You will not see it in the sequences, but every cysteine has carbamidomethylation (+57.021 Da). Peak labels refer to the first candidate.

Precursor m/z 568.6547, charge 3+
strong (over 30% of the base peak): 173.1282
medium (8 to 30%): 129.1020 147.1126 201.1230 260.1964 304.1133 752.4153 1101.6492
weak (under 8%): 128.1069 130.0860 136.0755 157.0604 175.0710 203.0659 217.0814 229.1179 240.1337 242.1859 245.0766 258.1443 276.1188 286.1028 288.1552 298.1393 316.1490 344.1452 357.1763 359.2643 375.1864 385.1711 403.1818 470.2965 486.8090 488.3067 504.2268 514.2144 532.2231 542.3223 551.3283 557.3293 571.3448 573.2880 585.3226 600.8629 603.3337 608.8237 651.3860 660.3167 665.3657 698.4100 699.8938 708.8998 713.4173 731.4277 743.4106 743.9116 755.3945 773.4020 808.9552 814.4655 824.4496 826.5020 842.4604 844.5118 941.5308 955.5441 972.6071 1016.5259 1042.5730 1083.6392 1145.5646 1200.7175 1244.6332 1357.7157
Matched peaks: 147.1126 y1 +K, 260.1964 y2 +L, 359.2643 y3 +V, 488.3067 y4 +E, 603.3337 y5 +D, 731.4277 y6 +K, 844.5118 y7 +L, 972.6071 y8 +K, 486.8090 y8^2, 1101.6492 y9 +E, 551.3283 y9^2, 1200.7175 y10 +V, 600.8629 y10^2, 651.3860 y11^2 +T, 708.8998 y12^2 +D, 752.4153 y13^2 +S, 808.9552 y14^2 +L, 201.1230 b2 +SL, 288.1552 b3 +S, 403.1818 b4 +D, 504.2268 b5 +T, 608.8237 b11^2, 129.1020 y1-18, 130.0860 y1-17, 242.1859 y2-18, 470.2965 y4-18, 585.3226 y5-18, 713.4173 y6-18, 826.5020 y7-18, 1083.6392 y9-18, 542.3223 y9-18^2, 699.8938 y12-18^2, 743.4106 y13-18^2, 385.1711 b4-18, 173.1282 a2, 375.1864 a4, 175.0710 internal SD-28, 203.0659 internal SD, 217.0814 internal DT, 229.1179 internal VE, 240.1337 internal EK-18, 245.0766 internal DE, 258.1443 internal EK, 286.1028 internal SDT-18, 298.1393 internal LSD-18, 304.1133 internal SDT, 316.1490 internal LSD, 344.1452 internal DEV, 743.9116 y13-18^2+i
Call: SLSDTVEKLKDEVLK
Certainty: confident
Mods: none; Elemental formula: C74H130N18O27; Matched intensity: 87%; Bonds covered: 14 of 14; Taxon: Homo sapiens

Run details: Biological source: Homo sapiens. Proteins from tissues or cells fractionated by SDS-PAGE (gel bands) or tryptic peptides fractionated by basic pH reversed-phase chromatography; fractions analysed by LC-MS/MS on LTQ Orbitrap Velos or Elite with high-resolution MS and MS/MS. The sample: clinical group: histologically normal; time: fetal; material: heart; extract: basic reversed-phase peptide fractionation; method: basic reversed-phase fractionation, LTQ Orbitrap Elite; fraction: 14. Digestion of the proteins employed trypsin. The fragments were produced by HCD.